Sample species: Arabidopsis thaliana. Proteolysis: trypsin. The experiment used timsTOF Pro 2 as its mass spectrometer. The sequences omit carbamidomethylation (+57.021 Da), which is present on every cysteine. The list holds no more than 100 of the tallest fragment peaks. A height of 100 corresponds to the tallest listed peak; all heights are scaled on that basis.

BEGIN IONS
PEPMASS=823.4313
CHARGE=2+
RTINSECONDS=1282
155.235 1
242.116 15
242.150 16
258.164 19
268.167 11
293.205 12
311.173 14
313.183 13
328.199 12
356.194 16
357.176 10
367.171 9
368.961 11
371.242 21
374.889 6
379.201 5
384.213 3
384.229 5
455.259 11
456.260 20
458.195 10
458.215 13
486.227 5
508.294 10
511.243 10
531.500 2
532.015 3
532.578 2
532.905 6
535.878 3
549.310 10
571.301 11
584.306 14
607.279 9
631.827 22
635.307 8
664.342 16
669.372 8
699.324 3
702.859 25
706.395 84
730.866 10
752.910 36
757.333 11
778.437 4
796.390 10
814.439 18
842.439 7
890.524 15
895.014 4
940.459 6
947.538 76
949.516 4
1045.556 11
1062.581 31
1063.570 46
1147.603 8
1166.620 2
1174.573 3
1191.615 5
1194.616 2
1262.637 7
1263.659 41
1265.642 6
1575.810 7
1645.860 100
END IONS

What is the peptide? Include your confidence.
  AAVAAAEN[+0.9840]GLAPTHPVR (prob. 0.99)

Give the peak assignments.
b3	242.150
b4	313.183
int N[+0.9840]GLA	357.176
y3	371.242
b5	384.229
b6	455.259
y4	508.294
b7	584.306
y12^2	631.827
b8	699.324
y14^2	702.859
y6	706.395
precursor-H2O^2	814.439
y8	890.524
b11	940.459
y9	947.538
y10-NH3	1045.556
y10	1062.581
y11-NH3	1174.573
y11	1191.615
y12	1262.637
precursor	1645.860

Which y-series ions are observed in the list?
y3, y4, y6, y8, y9, y10, y11, y12 and y14.